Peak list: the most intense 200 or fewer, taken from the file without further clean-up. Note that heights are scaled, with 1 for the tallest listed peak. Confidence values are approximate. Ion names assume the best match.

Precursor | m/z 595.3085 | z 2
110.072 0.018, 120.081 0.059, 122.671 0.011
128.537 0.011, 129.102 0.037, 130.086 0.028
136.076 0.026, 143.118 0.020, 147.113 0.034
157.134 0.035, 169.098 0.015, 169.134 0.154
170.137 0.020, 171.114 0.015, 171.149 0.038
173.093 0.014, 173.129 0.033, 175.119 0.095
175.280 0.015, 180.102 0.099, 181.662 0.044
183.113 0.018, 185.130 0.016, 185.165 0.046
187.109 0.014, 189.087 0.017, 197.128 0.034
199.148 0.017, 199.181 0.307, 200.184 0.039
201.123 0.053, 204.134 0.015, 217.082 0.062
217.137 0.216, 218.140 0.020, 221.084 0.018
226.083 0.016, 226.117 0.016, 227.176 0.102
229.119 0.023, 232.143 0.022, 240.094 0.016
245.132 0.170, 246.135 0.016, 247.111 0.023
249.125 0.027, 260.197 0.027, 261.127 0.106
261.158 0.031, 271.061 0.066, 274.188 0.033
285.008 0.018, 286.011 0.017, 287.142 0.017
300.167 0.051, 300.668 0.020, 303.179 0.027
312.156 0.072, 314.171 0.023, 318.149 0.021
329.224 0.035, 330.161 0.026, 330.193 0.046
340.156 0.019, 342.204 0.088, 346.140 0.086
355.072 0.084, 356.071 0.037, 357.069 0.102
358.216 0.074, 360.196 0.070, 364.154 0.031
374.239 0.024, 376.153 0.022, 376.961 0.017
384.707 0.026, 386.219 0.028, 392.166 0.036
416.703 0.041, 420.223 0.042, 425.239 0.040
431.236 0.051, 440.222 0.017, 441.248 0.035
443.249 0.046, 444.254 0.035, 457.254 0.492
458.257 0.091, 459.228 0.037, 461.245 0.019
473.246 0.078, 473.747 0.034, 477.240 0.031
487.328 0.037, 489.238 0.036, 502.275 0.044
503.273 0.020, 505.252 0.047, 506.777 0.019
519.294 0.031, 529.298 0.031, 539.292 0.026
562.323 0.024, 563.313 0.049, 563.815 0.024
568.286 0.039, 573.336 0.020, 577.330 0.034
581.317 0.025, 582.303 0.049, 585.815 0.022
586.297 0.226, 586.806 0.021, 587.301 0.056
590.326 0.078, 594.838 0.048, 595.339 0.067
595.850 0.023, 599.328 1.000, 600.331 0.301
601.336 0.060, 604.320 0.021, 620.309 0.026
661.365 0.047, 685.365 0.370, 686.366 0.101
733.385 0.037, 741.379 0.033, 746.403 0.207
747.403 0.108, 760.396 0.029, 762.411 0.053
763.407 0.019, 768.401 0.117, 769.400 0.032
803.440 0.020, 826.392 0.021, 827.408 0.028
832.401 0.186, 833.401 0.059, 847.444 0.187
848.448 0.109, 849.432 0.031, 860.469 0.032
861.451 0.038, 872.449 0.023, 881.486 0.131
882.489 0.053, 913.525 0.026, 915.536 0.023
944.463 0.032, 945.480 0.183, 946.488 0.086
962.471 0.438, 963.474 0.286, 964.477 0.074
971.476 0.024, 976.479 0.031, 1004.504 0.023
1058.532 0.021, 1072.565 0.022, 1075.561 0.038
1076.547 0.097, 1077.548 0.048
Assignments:
175.119,y1 +R
232.143,y2 +G
303.179,y3 +A
360.196,y4 +G
457.254,y5 +P
586.297,y6 +E
685.365,y7 +V
832.401,y8 +M[Oxidation]
416.703,y8^2
945.480,y9 +L
473.246,y9^2
245.132,b2 +LM
358.216,b3 +L
505.252,b4 +M[Oxidation]
604.320,b5 +V
440.222,y5-NH3
568.286,y6-H2O
768.401,y8-CH4SO
384.707,y8-CH4SO^2
881.486,y9-CH4SO
441.248,y9-CH4SO^2
217.137,a2
563.313,precursor-CH4SO^2
226.117,internal PGA
376.153,internal M[Oxidation]VE
392.166,internal MLM[Oxidation]
489.238,internal LM[Oxidation]VE
218.140,a2 13C
246.135,b2 13C
458.257,y5 13C
473.747,y9^2 13C
563.815,precursor-CH4SO^2 13C
587.301,y6 13C
686.366,y7 13C
769.400,y8-CH4SO 13C
833.401,y8 13C
882.489,y9-CH4SO 13C
946.488,y9 13C
Peptide: LMLM[Oxidation]VEPGAGR
Estimated confidence: 99%
Other possibilities: nothing close
Modifications: oxidation on M4
Explained intensity: 32%
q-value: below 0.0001
Order not fixed by the main ion series: L1-M2
Likely co-fragmented peptide: LLDTFPAGAGAR/2 at m/z 594.82, with b2 227.176, b3 342.204, y5 431.236, b4 443.249, y6 502.275, y7 599.328, y9 847.444, y10 962.471, y11 1075.561

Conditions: The sample derives from Mycobacterium tuberculosis H37Rv. Proteolysis was carried out with trypsin. The mass spectrometer used for acquisition was Orbitrap Eclipse.